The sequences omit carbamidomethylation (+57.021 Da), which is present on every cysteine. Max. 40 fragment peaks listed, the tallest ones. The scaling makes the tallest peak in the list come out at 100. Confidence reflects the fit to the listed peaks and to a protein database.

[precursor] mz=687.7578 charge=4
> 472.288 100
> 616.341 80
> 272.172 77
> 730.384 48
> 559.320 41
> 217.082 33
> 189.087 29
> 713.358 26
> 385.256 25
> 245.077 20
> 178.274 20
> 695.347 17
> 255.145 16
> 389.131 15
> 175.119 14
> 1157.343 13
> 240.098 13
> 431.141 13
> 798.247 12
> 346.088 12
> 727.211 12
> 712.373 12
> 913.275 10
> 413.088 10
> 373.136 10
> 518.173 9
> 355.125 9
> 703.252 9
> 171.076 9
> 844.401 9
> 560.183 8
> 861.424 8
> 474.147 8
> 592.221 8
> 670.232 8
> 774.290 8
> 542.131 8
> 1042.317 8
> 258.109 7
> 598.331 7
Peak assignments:
y1	175.119
a2	189.087
b2	217.082
EQ-H2O internal	240.098
DE internal	245.077
y2-NH3	255.145
EQ internal	258.109
y2	272.172
DDD internal	346.088
DEQ-H2O internal	355.125
DEQ internal	373.136
y3	385.256
b4	389.131
ADED internal	431.141
y4	472.288
QDDD internal	474.147
b5	542.131
y5	559.320
y6-H2O	598.331
y6	616.341
y7-H2O	712.373
y7-NH3	713.358
b7	727.211
y7	730.384
b8	798.247
y8-NH3	844.401
y8	861.424
b9	913.275
b10	1042.317
b11	1157.343
Call: SEGDEGQADEDEQQDDDMNGSSLPR, carrying an aluminium ion in place of three protons (+23.958 Da) at an undetermined site, 90%

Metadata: Origin (species): Saccharomyces cerevisiae. Sample details: run type: fraction series; material: purified MCM2-7 double hexamer-Sld3/Sld7 protein complex; treatment: BS3 crosslinking; dose: 5 mM BS3; extract: tryptic peptides, size exclusion enriched crosslinked peptides; fraction: SEC fraction 9. Proteins were digested with trypsin. The measurements were made on Orbitrap Fusion Lumos.